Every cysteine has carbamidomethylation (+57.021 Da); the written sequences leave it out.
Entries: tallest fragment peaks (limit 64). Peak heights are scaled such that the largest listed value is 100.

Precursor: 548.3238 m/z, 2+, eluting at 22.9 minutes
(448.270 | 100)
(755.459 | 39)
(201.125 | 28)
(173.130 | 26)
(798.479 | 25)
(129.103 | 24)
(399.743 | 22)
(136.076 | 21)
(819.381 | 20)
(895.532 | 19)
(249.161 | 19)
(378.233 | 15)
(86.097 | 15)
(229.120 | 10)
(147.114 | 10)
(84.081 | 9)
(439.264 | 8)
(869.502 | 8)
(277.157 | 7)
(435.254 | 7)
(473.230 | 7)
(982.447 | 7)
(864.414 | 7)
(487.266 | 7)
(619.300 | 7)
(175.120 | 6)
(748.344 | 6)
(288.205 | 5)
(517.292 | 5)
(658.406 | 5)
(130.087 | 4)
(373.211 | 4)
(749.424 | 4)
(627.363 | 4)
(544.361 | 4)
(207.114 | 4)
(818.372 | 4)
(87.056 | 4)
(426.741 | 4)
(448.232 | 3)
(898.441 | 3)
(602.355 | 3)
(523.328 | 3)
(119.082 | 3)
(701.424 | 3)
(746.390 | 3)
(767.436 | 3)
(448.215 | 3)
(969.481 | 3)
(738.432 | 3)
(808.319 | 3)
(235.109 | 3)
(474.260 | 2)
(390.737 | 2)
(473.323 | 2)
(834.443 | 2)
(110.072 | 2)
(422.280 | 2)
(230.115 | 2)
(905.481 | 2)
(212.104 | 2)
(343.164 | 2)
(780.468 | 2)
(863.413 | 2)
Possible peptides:
  SLPPVKTPEK (prob. 0.99)
Modified residues: none | Chemical formula: C50H86N12O15 | Mass error: -0.5 ppm | Share of listed intensity explained: 53% | Cleavages seen: 7 of 9 | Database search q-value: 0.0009 | Measured neutral mass: 1094.633 Da | Specificity: one end was not made by the enzyme | Order not fixed by the main ion series: S1-L2, P8-E9
Annotated peaks: 448.270 -> y8^2 | 201.125 -> b2 | 173.130 -> a2 | 798.479 -> y7 | 129.103 -> y1-18 | 399.743 -> y7^2 | 895.532 -> y8 | 86.097 -> imm. L/I | 147.114 -> y1 | 84.081 -> imm. K-17 | 439.264 -> y8-18^2 | 130.087 -> y1-17 | 373.211 -> y3 | 602.355 -> y5 | 523.328 -> PPVKT internal | 701.424 -> y6 | 474.260 -> y4 | 390.737 -> y7-18^2 | 422.280 -> PPVK internal | 780.468 -> y7-18

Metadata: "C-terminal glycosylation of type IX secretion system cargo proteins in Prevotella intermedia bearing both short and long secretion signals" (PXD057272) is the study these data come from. Species of origin: Prevotella intermedia ATCC 25611 = DSM 20706. Conditions of this sample: strain: ATCC 25611; medium: brain-heart infusion and tryptic soy broth with hemin, vitamin K and cysteine; time: 24 h growth. The protease here was trypsin. Instrument for these spectra: Orbitrap Fusion Lumos.